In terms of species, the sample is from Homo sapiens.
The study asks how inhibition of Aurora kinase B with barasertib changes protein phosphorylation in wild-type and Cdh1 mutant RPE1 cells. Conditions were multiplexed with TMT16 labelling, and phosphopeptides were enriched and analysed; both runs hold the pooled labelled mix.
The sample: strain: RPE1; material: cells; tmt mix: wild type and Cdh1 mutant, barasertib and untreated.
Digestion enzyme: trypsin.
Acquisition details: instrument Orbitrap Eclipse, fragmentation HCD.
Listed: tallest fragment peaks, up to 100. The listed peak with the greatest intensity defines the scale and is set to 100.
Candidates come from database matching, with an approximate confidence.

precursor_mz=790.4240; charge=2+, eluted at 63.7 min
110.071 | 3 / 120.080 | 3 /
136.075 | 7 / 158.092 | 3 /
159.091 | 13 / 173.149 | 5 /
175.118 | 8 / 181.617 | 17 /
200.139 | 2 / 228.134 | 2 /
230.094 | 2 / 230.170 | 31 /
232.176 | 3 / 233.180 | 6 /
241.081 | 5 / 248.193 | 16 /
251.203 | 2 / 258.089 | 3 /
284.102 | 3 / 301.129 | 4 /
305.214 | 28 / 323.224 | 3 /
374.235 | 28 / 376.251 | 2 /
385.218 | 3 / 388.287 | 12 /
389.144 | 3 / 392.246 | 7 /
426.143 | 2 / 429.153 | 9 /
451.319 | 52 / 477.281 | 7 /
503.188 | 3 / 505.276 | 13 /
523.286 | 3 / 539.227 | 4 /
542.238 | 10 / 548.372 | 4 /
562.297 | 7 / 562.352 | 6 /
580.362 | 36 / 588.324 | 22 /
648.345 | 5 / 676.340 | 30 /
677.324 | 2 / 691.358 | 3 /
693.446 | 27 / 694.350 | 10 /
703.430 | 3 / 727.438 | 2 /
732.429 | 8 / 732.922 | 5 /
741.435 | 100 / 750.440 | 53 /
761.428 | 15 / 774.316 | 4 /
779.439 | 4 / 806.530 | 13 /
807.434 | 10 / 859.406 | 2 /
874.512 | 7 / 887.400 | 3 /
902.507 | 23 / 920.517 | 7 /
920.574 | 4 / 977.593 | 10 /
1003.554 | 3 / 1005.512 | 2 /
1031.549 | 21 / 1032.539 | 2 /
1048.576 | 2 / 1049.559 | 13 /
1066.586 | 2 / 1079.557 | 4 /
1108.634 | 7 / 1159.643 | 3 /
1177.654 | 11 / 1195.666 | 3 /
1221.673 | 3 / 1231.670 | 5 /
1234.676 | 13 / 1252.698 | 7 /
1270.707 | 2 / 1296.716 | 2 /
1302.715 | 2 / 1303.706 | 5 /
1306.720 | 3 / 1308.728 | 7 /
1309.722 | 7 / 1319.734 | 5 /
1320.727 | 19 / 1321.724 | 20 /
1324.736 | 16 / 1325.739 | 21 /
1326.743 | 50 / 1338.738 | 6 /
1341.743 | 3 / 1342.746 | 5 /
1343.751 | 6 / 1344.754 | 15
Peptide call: [+304.2071]-S[+79.9663]MGNLLEK[+304.2071]
Confidence: 0.99
Theoretical neutral mass: 1578.8338 Da; Precursor mass error: -0.2 ppm; Protein: Plakophilin-2 (PKP2, Q99959); Protein positions: 251-258; Observed mass: 1578.833 Da; Order taken from the database: none
Peak labels: 741.435: p-H3PO4++; 451.319: y1+; 580.362: y2+; 676.340: b4-H3PO4+; 305.214: intact tag; 693.446: y3+; 902.507: b6-H3PO4+; 1031.549: b7-H3PO4+; 505.276: b2-H3PO4+; 806.530: y4+; 977.593: y6+; 562.297: b3-H3PO4+; 1108.634: y7+; 562.352: y2-H2O+; 774.316: b4+; 920.574: y5+; 887.400: b5+; 859.406: a5+